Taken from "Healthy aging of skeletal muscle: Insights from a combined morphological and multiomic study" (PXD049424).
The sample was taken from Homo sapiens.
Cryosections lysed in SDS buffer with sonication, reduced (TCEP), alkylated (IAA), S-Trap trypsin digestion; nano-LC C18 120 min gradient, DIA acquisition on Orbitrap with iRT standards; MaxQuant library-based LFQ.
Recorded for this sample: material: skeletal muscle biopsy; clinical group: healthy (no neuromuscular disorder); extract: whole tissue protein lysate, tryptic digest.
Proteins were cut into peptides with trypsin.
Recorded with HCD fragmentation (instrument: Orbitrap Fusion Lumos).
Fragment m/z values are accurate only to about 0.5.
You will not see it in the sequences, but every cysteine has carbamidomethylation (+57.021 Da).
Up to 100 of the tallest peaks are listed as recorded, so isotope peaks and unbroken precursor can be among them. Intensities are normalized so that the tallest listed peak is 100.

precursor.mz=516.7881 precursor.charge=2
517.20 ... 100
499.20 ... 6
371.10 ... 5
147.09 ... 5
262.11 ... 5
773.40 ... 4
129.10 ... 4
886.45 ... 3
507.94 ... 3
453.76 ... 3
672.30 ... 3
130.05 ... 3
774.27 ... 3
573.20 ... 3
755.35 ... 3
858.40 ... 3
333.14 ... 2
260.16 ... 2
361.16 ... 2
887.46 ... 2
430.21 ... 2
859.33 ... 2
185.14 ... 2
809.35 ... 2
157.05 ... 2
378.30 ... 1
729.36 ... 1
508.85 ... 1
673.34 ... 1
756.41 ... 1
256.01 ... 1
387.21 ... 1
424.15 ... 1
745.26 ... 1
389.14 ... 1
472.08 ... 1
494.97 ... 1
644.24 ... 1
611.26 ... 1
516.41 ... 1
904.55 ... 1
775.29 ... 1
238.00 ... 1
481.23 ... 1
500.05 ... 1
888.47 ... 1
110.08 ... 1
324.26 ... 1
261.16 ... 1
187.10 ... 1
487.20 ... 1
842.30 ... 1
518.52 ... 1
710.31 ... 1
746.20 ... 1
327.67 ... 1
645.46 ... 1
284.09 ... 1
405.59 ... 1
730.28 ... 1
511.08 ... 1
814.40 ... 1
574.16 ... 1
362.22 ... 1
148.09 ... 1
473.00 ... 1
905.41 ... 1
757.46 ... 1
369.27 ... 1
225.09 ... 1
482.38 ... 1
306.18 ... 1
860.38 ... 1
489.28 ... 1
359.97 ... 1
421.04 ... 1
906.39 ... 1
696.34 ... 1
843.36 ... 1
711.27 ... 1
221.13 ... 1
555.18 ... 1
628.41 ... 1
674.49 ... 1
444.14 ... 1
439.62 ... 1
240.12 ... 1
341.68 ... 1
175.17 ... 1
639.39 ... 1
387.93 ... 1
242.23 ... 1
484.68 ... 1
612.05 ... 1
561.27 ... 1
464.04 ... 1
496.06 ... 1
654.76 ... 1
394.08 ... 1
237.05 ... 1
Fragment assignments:
y1 +K 147.09
y2 +L 260.16
y3 +E 389.14
y6 +VIA 672.30
y7 +G 729.36
b3 +[+27.9949]-FQG 361.16
b6 +VIA 644.24
b7 +E 773.40
b8 +L 886.45
y1-18 129.10
y2-18 242.23
b7-18 755.35
a3 333.14
precursor-18^2 507.94
b3 13C 362.22
y6 13C 673.34
y7 13C 730.28
b7-18 13C 756.41
b7 13C 774.27
b8 13C 887.46
Hits:
#1 [+27.9949]-FQGVIAELK (70%)
#2 REGETVTLK (10%)